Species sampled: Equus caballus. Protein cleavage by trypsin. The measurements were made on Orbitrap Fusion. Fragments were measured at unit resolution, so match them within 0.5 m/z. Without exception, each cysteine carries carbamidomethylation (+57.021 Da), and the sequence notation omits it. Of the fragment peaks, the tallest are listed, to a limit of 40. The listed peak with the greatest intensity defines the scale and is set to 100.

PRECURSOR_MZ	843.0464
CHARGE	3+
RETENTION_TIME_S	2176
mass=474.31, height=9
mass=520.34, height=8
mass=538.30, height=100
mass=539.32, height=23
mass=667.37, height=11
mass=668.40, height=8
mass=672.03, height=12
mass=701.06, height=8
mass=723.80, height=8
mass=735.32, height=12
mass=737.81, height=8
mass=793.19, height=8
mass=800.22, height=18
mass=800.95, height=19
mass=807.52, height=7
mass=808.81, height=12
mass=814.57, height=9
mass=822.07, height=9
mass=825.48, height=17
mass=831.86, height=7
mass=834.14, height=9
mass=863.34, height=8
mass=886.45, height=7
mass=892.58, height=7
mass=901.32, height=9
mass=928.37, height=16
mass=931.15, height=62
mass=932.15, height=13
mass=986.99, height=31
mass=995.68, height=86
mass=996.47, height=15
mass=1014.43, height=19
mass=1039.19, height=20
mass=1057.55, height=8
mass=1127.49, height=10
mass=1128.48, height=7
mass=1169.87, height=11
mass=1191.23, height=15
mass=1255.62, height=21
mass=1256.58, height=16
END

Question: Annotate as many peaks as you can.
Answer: y4 (538.30); y5 +E (667.37); y7 +NF (928.37); y8 +E (1057.55); y11++ +QSQ (701.06); y17++ (1039.19); y19++ +NF (1169.87); b7 (886.45); b8 +Q (1014.43); b9 +L (1127.49); b10 +Q (1255.62); b11++ +S (672.03); b15++ (931.15); b19++ (1191.23); y16++ or b16++ (995.68); y4 iso1 (539.32); b9 iso1 (1128.48); b10 iso1 (1256.58)

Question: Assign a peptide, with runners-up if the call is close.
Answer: (+42.01)-M(+15.99)NFSGKYQLQSQENFEPFM(+15.99)K
Chance of being right: 98%

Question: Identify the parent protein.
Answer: Fatty acid-binding protein, liver (FABP1, F6UL59), residues 1 to 20.

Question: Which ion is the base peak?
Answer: The peak at m/z 538.30 is the ion y4, which here means the last 4 residues (PFMK), charge 1+.

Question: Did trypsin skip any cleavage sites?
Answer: 1, after K6.